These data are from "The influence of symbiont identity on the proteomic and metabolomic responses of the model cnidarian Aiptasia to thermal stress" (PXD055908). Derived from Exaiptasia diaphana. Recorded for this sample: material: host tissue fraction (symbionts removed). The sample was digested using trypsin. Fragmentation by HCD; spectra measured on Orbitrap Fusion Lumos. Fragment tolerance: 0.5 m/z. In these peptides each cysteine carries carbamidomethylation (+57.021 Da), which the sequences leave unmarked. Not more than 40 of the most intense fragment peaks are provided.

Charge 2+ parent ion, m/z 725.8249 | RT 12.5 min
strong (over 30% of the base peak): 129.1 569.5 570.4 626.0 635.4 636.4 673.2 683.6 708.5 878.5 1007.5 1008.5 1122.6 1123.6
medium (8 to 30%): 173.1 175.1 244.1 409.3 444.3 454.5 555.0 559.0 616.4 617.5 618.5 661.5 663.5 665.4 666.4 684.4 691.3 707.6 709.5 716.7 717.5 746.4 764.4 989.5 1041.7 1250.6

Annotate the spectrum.
mz,ion
173.1,a2
175.1,y1
409.3,y3
444.3,b4
618.5,y5-NH3
626.0,y10^2+
635.4,y5
636.4,y5 iso1
716.7,parent-H2O^2+
746.4,y6-H2O
764.4,y6
878.5,y7
989.5,y8-H2O
1007.5,y8
1008.5,y8 iso1
1122.6,y9
1123.6,y9 iso1
1250.6,y10

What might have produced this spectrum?
AEKDENEPEYAR [very strong]

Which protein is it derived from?
EF-hand domain-containing protein (A0A913XQG4), residues 32 to 43.

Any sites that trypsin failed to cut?
1, located after K3.